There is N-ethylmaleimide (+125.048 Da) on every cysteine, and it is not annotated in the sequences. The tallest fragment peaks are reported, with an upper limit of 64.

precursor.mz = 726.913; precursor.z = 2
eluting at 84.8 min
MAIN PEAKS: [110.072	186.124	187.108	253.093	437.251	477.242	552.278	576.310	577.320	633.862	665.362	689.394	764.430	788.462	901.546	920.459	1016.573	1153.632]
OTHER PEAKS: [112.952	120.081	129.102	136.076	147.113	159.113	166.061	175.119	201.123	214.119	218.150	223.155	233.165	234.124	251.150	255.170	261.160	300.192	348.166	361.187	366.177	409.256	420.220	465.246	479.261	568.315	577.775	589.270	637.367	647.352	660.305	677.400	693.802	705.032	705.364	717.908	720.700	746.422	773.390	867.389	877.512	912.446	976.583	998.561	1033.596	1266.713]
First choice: SVIHDIVLVGGSTR
Probability correct: 99%
Chemical formula: C63H109N19O20; Monoisotopic mass: 1451.8096 Da; Source protein: Heat shock 70 kDa protein cognate 4 (Hsc70-4, P11147); Position in protein: 329-342; Measured neutral mass: 1451.811 Da
Marked peaks: 110.072 = imm(H), 159.113 = a2, 175.119 = y1, 187.108 = b2, 214.119 = int. VGG, 223.155 = int. IH-CO, 251.150 = int. IH, 253.093 = int. HD, 300.192 = b3, 366.177 = int. IHD, 409.256 = a4, 420.220 = y4, 437.251 = b4, 465.246 = int. VIHD, 477.242 = y5, 479.261 = int. IHDI, 552.278 = b5, 568.315 = y11-H2O^2+, 576.310 = y6, 577.320 = y11^2+, 633.862 = y12^2+, 637.367 = a6, 647.352 = b6-H2O, 665.362 = b6, 689.394 = y7, 717.908 = precursor-H2O^2+, 746.422 = b7-H2O, 764.430 = b7, 788.462 = y8, 877.512 = b8, 901.546 = y9, 976.583 = b9, 998.561 = y10-H2O, 1016.573 = y10, 1033.596 = b10, 1153.632 = y11, 1266.713 = y12

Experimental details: The sample was taken from Drosophila melanogaster. Conditions of this sample: strain: S2R+; material: cells; silac mix: Hakai knockdown (heavy) vs lacZ control knockdown (light), forward. Protein cleavage by trypsin. Fragmentation by HCD; spectra measured on Q Exactive Plus.